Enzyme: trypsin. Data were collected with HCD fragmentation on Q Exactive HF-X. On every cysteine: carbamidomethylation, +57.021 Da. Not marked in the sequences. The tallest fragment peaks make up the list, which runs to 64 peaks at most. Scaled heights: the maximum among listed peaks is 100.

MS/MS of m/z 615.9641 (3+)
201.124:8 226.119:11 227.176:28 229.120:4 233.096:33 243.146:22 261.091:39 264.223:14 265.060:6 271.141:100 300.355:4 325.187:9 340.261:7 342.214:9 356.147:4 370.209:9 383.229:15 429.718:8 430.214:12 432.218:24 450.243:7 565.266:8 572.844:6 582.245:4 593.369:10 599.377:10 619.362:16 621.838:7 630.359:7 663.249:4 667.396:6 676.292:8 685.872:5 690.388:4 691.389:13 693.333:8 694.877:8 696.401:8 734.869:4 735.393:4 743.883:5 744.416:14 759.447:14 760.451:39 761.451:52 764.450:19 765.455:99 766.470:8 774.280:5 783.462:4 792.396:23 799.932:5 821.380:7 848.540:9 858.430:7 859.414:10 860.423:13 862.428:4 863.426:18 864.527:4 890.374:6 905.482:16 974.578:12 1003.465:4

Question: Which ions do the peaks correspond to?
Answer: a2 = 233.10, b2 = 261.09, y2 = 264.22, y11-H3PO4²⁺ = 572.84, y5 = 619.36, y11²⁺ = 621.84, y12-H3PO4²⁺ = 630.36, y13-H3PO4²⁺ = 694.88, y13-H2O²⁺ = 734.87, y14-H3PO4²⁺ = 744.42, y7 = 848.54, y9-H3PO4 = 974.58

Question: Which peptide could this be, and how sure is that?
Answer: {"MEVEDGLGS[+79.9663]PK[+4.0251]PEEIK[+4.0251]": 0.99}

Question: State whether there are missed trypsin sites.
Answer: No missed cleavages.